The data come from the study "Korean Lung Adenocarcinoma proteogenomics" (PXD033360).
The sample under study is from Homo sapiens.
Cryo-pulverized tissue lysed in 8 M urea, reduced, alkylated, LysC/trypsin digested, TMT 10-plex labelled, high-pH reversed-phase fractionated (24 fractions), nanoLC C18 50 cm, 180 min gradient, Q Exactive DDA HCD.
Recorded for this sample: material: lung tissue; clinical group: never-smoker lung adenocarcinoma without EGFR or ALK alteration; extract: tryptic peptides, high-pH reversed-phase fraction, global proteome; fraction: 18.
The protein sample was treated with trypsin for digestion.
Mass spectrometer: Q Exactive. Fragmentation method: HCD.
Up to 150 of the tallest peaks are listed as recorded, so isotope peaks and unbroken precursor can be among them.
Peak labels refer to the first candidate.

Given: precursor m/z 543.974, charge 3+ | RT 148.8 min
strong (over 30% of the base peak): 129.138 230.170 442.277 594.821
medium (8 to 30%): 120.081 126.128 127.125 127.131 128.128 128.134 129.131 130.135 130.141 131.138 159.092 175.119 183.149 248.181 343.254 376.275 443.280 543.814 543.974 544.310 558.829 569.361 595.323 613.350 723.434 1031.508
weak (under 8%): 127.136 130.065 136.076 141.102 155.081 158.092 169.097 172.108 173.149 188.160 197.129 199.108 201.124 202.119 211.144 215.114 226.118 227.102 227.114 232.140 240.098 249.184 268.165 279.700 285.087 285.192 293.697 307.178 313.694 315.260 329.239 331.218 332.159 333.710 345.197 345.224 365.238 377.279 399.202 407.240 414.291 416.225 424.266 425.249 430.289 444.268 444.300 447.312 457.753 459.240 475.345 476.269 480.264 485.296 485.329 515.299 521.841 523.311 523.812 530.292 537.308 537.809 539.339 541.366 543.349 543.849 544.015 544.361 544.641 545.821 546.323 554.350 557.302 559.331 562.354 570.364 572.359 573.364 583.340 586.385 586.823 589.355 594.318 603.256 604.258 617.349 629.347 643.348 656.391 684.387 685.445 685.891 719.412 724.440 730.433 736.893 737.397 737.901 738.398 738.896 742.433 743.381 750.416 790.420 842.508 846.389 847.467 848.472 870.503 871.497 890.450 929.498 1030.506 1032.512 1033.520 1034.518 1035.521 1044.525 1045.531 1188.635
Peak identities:
y1 +R	175.119
y2 +G	232.140
y3 +I	345.224
y4 +P	442.277
y5 +D	557.302
y6 +W	743.381
y7 +F	890.450
y9 +PG	1044.525
b1 +(+229.16)-L	343.254
b2 +S	430.289
b3 +R	586.385
b3++	293.697
b6++ +PGF	444.268
b7++ +W	537.308
b8 +D	1188.635
b8++	594.821
b9++ +P	643.348
y1-NH3	158.092
y2-NH3	215.114
y4-H2O	424.266
y4-NH3	425.249
b3-NH3	569.361
b4-NH3++	333.710
b5-NH3	723.434
b6-NH3	870.503
a1	315.260
parent+++	543.974
internal-PG	155.081
internal-PI-CO	183.149
internal-PI	211.144
internal-PIG	268.165
internal-PGFWD	603.256
imm. F	120.081
imm. W	159.092
whole tag	230.170
reporter ion	126.128
reporter ion	127.125
reporter ion	127.131
reporter ion	127.136
reporter ion	128.128
reporter ion	128.134
reporter ion	129.131
reporter ion	129.138
reporter ion	130.135
reporter ion	130.141
reporter ion	131.138
y4 13C	443.280
b7++ 13C	537.809
parent+++ 13C	544.310
parent+++ 13C2	544.641
b3-NH3 13C	570.364
b8++ 13C	595.323
internal-PGFWD 13C	604.258
b5-NH3 13C	724.440
y9 13C	1045.531
First choice: (+229.16)-LSRPGFWDPIGR
Est. probability: 0.99
Molecular formula: C73[13C]4H117N20[15N]O18 | Calculated mass: 1628.8990 Da | Matched intensity: 66% | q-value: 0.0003 | Organism: Homo sapiens | Neutral mass: 1628.900 Da